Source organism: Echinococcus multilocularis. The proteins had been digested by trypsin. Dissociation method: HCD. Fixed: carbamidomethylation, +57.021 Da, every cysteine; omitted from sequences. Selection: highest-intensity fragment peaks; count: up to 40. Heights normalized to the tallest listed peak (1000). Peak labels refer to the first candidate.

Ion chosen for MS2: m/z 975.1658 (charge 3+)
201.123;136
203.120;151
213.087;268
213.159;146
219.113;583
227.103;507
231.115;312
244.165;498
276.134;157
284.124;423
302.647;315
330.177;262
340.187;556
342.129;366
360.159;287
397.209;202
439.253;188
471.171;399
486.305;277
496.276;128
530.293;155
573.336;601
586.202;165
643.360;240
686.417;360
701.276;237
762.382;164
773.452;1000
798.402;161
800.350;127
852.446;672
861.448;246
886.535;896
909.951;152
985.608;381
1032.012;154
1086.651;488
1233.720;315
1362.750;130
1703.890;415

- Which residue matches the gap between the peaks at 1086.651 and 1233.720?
  Gap of 147.069 observed, consistent with residue mass 147.068 for phenylalanine (F).

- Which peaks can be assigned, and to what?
  - y2 +PK, 244.165
- y5 +GGK, 486.305
- y6 +S, 573.336
- y7 +L, 686.417
- y8 +S, 773.452
- y9 +L, 886.535
- y10 +V, 985.608
- y11 +T, 1086.651
- y12 +F, 1233.720
- y13 +E, 1362.750
- y16 +PDE, 1703.890
- y16(2+), 852.446
- y17(2+) +D, 909.951
- y19(2+) +ML, 1032.012
- b2 +FA, 219.113
- b7, 762.382
- b8 +V, 861.448
- internal TV, 201.123
- internal VM-28, 203.120
- internal DP, 213.087
- internal LV, 213.159
- internal PE, 227.103
- internal VM, 231.115
- internal AFG, 276.134
- internal GPE, 284.124
- internal SGGK, 330.177
- internal PEL, 340.187
- internal PDE, 342.129
- internal MLD, 360.159
- internal GPEL, 397.209
- internal PELV, 439.253
- internal PDEE, 471.171

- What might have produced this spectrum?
  FAFGPELVMLDPDEEFTVLSLSGGKPK, 0.99